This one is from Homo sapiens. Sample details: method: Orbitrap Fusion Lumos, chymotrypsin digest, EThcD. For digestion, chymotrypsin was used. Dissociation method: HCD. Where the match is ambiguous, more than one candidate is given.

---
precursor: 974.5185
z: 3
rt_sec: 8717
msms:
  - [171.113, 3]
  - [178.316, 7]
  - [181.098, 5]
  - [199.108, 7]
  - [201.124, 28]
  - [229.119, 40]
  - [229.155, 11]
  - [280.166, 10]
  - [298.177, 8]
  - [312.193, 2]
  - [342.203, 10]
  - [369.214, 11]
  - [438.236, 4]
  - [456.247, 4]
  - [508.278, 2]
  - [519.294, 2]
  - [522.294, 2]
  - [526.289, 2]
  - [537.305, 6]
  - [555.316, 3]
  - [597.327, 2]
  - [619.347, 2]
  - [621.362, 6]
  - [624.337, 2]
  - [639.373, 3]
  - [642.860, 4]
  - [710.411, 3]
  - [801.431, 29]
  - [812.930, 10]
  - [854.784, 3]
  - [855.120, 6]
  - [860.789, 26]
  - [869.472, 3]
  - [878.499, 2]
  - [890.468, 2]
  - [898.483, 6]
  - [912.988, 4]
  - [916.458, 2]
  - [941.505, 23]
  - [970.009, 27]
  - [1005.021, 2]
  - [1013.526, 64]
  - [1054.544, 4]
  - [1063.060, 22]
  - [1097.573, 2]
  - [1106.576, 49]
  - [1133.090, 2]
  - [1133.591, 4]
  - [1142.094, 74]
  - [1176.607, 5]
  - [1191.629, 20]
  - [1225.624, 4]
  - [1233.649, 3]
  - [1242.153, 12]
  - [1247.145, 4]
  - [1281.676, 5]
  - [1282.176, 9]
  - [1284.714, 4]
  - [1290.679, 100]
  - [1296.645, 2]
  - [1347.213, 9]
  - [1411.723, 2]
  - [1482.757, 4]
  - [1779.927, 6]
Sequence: DILPTVASVSGGSLPQDRVIDGRDLMPL [firm]
Modified residues: none
Calculated mass: 2920.5328 Da
Precursor error: +0.3 ppm
Explained intensity: 91%
Bond coverage: 18 of 27
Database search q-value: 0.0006
Taxon: Homo sapiens
Precursor neutral mass: 2920.534 Da
Peak annotations:
mz,ion
1290.679,y25^2
1142.094,y22^2
1013.526,y19^2
1106.576,y21^2
229.119,b2
801.431,y7
201.124,a2
970.009,y18^2
860.789,y25^3
941.505,y17^2
1063.060,y20^2
1191.629,y23^2
1242.153,y24^2
369.214,int. PTVA
229.155,y2
342.203,b3
812.930,y14^2
280.166,int. PTV-18
1347.213,b26^2
1282.176,y25-17^2
298.177,int. PTV
199.108,int. PT
621.362,b6-18
898.483,y26^3
1281.676,b25^2
181.098,int. PT-18
1284.714,y11
456.247,int. PTVAS
912.988,y16^2
642.860,y11^2
1133.591,y22-17^2
1054.544,y20-17^2
639.373,b6
171.113,int. VA
869.472,y15^2
555.316,int. PTVASV
710.411,b7
1233.649,y24-17^2
522.294,b5-18
1133.090,y22-18^2
878.499,b9-18
1005.021,y19-17^2
916.458,y8
312.193,int. LPT